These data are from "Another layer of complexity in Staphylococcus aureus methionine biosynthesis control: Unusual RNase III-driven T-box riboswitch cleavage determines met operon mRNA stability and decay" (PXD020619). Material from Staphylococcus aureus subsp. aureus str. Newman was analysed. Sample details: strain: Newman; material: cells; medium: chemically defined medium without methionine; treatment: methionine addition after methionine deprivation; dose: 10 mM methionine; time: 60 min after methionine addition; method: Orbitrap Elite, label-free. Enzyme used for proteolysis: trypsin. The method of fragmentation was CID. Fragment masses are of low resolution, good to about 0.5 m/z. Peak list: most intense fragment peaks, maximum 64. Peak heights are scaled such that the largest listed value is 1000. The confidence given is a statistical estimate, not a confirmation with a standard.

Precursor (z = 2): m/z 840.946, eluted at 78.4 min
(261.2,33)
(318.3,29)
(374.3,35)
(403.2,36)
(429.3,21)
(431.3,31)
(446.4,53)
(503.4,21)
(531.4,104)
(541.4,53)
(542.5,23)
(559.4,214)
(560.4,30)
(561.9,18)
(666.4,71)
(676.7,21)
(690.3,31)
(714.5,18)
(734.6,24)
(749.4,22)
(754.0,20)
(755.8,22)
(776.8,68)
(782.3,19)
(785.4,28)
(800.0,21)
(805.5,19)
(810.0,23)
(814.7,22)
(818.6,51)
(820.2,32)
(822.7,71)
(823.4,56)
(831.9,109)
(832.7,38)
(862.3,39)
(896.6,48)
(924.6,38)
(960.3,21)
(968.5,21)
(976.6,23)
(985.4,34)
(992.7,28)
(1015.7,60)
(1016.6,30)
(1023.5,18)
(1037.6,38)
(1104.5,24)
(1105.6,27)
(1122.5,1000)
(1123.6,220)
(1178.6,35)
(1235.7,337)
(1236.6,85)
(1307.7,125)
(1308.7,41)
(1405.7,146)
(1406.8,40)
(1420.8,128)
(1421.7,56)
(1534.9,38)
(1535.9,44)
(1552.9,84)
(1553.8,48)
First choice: KFGILPETEYEINK, probability 99%
Molecular formula: C78H121N17O24; Backbone bonds with an ion: 9 of 13; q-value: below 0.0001; Stretches of unproven order: G3-I4, P6-E7, T8-E9, N13-K14
Fragment matches: 261.2 y(2), 374.3 y(3), 503.4 y(4), 666.4 y(5), 896.6 y(7), 1122.5 y(9), 1235.7 y(10), 1405.7 y(12), 1552.9 y(13), 446.4 b(4), 559.4 b(5), 785.4 b(7), 1015.7 b(9), 1178.6 b(10), 1307.7 b(11), 1420.8 b(12), 1104.5 y(9)-H2O, 1105.6 y(9)-NH3, 1535.9 y(13)-NH3, 429.3 b(4)-NH3, 541.4 b(5)-H2O, 531.4 a(5), 831.9 parent-H2O++, 560.4 b(5) 13C, 1016.6 b(9) 13C, 1123.6 y(9) 13C, 1236.6 y(10) 13C, 1308.7 b(11) 13C, 1406.8 y(12) 13C, 1421.7 b(12) 13C, 1553.8 y(13) 13C